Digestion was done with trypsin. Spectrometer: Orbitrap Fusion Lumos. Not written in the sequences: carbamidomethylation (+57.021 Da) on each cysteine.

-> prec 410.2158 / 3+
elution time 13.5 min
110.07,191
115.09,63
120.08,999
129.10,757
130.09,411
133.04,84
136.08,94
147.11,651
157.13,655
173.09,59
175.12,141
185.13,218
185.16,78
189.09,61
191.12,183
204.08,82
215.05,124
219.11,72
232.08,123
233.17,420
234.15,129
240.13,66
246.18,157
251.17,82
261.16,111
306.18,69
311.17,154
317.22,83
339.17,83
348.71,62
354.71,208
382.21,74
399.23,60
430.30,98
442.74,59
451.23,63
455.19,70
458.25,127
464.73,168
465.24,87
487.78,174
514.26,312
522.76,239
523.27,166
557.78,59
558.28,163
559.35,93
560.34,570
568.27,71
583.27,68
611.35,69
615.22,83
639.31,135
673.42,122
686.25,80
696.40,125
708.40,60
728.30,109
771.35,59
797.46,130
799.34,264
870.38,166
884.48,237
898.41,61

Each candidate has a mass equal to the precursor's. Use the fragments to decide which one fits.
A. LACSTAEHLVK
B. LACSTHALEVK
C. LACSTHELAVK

The answer is C, LACSTHELAVK.

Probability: 99%
Peak identities: 129.10 [y1-H2O], 157.13 [a2], 147.11 [y1], 130.09 [y1-NH3], 799.34 [b7], 522.76 [y9²⁺], 884.48 [y8], 185.13 [b2], 110.07 [imm H], 558.28 [y10²⁺], 246.18 [y2], 797.46 [y7], 696.40 [y6], 430.30 [y4], 559.35 [y5], 133.04 [imm C(cam)], 317.22 [y3], 455.19 [internal STHE], 451.23 [internal HELA], 348.71 [y6²⁺], 399.23 [y7²⁺], 771.35 [a7], 442.74 [y8²⁺]